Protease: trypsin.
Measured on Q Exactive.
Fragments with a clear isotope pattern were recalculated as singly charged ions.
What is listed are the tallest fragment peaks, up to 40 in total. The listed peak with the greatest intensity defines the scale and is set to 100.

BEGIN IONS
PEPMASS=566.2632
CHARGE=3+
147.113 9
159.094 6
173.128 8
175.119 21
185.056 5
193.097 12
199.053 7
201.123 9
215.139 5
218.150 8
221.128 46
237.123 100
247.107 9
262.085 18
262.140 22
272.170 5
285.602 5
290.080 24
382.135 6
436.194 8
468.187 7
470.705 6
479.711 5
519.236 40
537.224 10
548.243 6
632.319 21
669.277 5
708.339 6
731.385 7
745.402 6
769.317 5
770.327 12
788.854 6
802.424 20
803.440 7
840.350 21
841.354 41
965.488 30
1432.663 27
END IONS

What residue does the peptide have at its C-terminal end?
Arginine, symbol R.

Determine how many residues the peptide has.
It contains 14 residues.

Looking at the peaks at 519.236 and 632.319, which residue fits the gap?
For a gap of 113.083, the match is leucine or isoleucine (L/I), with residue mass 113.084.

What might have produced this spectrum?
TYDNTHYAVISC[Carbamidomethyl]PR
Confidence: firm, 99%

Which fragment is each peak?
int IS-CO at 173.128 | y1 at 175.119 | int IS at 201.123 | a2 at 237.123 | b2-H2O at 247.107 | y2 at 272.170 | int DNTH at 468.187 | y4 at 519.236 | y5 at 632.319 | y6 at 731.385 | y7 at 802.424 | y8 at 965.488 | y12 at 1432.663

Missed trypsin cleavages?
Count: 0.

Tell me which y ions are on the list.
y1, y2, y4, y5, y6, y7, y8 and y12.

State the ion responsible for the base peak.
What appears at m/z 237.123 is a2, namely the first 2 residues (TY), charge 1+, minus CO.